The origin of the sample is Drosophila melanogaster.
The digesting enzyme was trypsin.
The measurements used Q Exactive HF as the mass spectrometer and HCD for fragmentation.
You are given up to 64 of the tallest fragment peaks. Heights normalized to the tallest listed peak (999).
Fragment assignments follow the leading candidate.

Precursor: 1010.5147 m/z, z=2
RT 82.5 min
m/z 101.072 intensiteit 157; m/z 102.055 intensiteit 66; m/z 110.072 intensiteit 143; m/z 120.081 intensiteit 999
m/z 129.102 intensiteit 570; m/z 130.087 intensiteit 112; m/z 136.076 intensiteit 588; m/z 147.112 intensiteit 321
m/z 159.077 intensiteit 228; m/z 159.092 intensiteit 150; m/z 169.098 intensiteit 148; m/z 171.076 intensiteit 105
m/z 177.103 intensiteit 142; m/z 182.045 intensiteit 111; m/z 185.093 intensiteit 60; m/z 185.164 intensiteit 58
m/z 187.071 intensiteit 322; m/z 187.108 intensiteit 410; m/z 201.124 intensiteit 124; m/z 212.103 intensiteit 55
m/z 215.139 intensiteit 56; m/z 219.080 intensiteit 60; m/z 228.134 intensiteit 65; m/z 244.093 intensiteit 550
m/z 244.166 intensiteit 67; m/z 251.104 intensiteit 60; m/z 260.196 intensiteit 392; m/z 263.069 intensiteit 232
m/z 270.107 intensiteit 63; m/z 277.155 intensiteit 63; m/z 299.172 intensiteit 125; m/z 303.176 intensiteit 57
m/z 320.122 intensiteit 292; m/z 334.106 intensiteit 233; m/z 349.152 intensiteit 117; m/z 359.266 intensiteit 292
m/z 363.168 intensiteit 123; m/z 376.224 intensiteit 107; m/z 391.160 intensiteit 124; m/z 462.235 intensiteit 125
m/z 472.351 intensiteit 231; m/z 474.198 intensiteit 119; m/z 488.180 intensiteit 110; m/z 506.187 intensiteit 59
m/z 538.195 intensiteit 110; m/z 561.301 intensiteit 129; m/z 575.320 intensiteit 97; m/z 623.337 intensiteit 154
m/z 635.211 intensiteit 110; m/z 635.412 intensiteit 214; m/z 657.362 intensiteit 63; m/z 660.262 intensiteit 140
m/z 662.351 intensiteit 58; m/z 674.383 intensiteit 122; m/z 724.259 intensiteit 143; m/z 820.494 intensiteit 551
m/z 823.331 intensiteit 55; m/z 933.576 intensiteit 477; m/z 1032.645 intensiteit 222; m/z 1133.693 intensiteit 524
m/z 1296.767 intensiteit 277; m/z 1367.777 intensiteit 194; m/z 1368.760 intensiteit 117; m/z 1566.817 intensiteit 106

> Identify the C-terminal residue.
Lysine [K].

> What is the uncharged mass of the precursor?
Result 2019.015 Da; calc: (m/z − 1.00728) × 2.

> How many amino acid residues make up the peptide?
18 residues.

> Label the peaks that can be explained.
101.072	immonium Q
120.081	immonium F
129.102	y1-H2O
130.087	y1-NH3
136.076	immonium Y
147.112	y1
159.077	a2
187.071	b2
201.124	TV internal
219.080	M[Oxidation]A internal
244.093	b3
260.196	y2
263.069	DM[Oxidation] internal
277.155	YL internal
299.172	LGQ internal
320.122	GFD internal
334.106	DM[Oxidation]A internal
349.152	GQY internal
359.266	y3
363.168	a4
376.224	YLV internal
391.160	b4
462.235	LGQY internal
472.351	y4
488.180	b5-H2O
506.187	b5
635.211	b6-H2O
635.412	y5
660.262	b7-CH4SO
724.259	b7
820.494	y7
823.331	b8-CH4SO
933.576	y8
1032.645	y9
1133.693	y10
1296.767	y11

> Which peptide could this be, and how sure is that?
1. DAGFDM[Oxidation]AYTVLGQYLVLK	very high, 99%

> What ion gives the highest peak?
The ion immonium F gives the peak at m/z 120.081; it corresponds to the immonium ion of phenylalanine.

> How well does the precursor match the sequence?
The calculated m/z equals 1010.5084; accordingly, the error equals +6.2 ppm.